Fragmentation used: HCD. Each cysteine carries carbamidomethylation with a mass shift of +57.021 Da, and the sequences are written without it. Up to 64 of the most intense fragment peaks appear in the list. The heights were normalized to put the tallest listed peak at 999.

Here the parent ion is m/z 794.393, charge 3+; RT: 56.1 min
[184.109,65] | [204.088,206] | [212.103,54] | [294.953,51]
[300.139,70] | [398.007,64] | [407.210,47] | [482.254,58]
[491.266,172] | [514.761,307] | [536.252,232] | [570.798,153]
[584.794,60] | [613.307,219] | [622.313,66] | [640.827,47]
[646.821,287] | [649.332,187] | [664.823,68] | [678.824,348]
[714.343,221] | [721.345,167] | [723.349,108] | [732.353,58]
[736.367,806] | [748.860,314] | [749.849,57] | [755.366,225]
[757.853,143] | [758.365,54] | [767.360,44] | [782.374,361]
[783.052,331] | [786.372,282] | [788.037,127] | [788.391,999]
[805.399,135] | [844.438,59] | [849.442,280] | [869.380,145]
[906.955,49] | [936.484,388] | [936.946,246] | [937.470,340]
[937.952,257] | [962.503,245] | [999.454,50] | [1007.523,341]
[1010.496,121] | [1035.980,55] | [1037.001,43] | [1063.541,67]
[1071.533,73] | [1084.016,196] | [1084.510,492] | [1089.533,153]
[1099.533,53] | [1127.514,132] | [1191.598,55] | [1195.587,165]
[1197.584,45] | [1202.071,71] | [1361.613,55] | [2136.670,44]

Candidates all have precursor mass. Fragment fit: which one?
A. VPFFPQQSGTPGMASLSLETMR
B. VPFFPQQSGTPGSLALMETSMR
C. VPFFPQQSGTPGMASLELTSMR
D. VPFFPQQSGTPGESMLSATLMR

The answer is A. Per candidate, the matched b and y ions number 12 for A, 5 for B, 9 for C and 5 for D.

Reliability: 0.99
Marked peaks:
- 407.210: y3
- 491.266: b4
- 536.252: y4
- 646.821: y12++
- 649.332: y5
- 736.367: y6
- 788.391: p-H2O+++
- 844.438: b7
- 849.442: y7
- 936.484: y8
- 936.946: y18-H2O++
- 1007.523: y9
- 1010.496: y19-H2O++
- 1071.533: b10-H2O
- 1084.016: y20-H2O++
- 1084.510: y20-NH3++
- 1089.533: b10
- 1195.587: y11